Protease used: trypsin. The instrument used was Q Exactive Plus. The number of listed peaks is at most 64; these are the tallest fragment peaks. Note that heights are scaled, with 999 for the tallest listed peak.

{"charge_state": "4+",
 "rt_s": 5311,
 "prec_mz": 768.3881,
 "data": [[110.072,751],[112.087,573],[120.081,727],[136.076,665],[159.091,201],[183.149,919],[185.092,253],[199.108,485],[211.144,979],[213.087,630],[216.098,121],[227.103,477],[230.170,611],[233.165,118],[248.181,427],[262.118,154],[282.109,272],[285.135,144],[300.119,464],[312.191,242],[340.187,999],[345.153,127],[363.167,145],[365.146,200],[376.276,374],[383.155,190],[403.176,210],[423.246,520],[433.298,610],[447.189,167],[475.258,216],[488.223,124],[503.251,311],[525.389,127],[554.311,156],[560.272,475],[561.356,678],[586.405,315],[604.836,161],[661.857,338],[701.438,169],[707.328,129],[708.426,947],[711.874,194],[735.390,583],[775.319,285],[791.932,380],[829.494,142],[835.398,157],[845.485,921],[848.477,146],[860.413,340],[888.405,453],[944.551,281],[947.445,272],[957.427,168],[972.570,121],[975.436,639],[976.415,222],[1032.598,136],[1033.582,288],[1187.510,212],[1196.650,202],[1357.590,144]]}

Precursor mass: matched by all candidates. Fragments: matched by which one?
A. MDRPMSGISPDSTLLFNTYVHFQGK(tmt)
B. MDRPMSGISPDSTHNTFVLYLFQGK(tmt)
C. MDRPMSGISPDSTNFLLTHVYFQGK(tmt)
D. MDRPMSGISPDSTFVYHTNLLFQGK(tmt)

Candidate A. Matches among the b and y ions: 19 for A, 11 for B, 13 for C and 11 for D.

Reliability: almost certain, 99%
Identified fragments:
110.072  imm(H)
112.087  imm(R-NH3)
120.081  imm(F)
136.076  imm(Y)
185.092  int(SP)
213.087  int(PD)
216.098  int(NT)
230.170  tag ion
262.118  int(FN)
282.109  int(SPD-H2O)
285.135  int(HF)
300.119  int(SPD)
345.153  int(FNT-H2O)
363.167  int(FNT)
376.276  y1
403.176  b3
423.246  y5^2
433.298  y2
488.223  b9^2
554.311  y7^2
561.356  y3
604.836  y8^2
661.857  y9^2
708.426  y4
735.390  y10^2
775.319  b7
791.932  y11^2
845.485  y5
848.477  y12^2
860.413  a8
888.405  b8
944.551  y6
947.445  a9
957.427  b9-H2O
975.436  b9
1187.510  b11
1357.590  b13-H2O